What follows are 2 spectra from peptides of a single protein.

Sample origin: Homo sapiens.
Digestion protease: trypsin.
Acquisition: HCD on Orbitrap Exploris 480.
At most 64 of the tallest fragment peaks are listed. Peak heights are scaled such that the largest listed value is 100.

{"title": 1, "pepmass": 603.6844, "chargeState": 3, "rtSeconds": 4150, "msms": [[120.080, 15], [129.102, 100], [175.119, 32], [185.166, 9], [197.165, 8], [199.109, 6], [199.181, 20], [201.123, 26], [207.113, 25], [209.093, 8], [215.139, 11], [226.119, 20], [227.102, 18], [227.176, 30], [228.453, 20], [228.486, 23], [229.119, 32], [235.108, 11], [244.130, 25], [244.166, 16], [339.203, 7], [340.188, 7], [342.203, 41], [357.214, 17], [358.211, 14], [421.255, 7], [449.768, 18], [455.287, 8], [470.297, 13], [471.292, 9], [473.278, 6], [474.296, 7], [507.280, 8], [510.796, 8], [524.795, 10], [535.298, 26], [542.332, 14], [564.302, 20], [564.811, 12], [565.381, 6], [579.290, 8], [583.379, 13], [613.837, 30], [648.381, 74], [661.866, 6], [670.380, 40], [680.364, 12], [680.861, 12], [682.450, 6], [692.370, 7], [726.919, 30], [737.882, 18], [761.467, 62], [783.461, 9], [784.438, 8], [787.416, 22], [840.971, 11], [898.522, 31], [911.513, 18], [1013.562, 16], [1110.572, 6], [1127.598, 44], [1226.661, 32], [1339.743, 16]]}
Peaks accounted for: y5 at 648.381, y6 at 761.467, y9 at 1127.598, DIL internal at 342.203, y11++ at 670.380, y1 at 175.119, DI internal at 229.119, y10 at 1226.661, y7 at 898.522, y10++ at 613.837, IL internal at 227.176, y12++ at 726.919, y4 at 535.298, DI-CO internal at 201.123, b2 at 244.130, IL-CO internal at 199.181, b2-H2O at 226.119, y9++ at 564.302, b2-NH3 at 227.102, y7++ at 449.768, b8 at 911.513, b3 at 357.214, y8 at 1013.562, y11 at 1339.743, immonium F at 120.080, b4 at 470.297, b5 at 583.379, y14++ at 840.971, b9++ at 524.795, y13++ at 783.461, y8++ at 507.280, DILL internal at 455.287, b3-H2O at 339.203, y3 at 421.255, b3-NH3 at 340.188, y11-NH3++ at 661.866, y9-NH3 at 1110.572, b6 at 682.450
Sequence: KDILLVNDHLLNFVR - 0.99

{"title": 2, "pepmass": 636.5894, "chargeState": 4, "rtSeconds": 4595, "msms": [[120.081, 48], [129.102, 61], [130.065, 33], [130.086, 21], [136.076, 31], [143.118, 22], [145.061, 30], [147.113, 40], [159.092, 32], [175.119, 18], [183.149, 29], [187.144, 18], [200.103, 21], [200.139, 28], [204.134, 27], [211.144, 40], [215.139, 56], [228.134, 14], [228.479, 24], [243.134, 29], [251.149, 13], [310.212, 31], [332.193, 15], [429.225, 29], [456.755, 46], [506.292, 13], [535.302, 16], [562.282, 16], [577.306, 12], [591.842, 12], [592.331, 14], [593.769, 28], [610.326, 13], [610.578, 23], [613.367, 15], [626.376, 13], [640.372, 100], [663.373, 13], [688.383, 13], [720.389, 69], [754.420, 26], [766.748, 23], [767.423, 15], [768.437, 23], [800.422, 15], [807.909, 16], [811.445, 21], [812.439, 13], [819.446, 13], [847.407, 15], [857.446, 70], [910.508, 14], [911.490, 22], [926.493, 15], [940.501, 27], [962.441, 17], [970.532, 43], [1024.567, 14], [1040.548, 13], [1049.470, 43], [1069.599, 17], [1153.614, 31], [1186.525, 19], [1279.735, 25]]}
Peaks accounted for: y1-H2O at 129.102, b9-NH3++ at 456.755, y10 at 1049.470, y1 at 147.113, b2 at 145.061, y11++ at 593.769, y2 at 204.134, y21+++ at 766.748, y1-NH3 at 130.086, y11 at 1186.525, y9 at 962.441, y5 at 562.282, y15++ at 807.909, y8 at 847.407, y3 at 332.193, y22+++ at 800.422, y23+++ at 819.446
Sequence: SGTSTLRLLTTILHSDGDLTEQGK - 0.99

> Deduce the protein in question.
Sister chromatid cohesion protein PDS5 homolog B (PDS5B, Q9NTI5).

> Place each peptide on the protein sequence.
KDILLVNDHLLNFVR (380-394), SGTSTLRLLTTILHSDGDLTEQGK (846-869).

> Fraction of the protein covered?
3%, that is 39 of 1447 residues.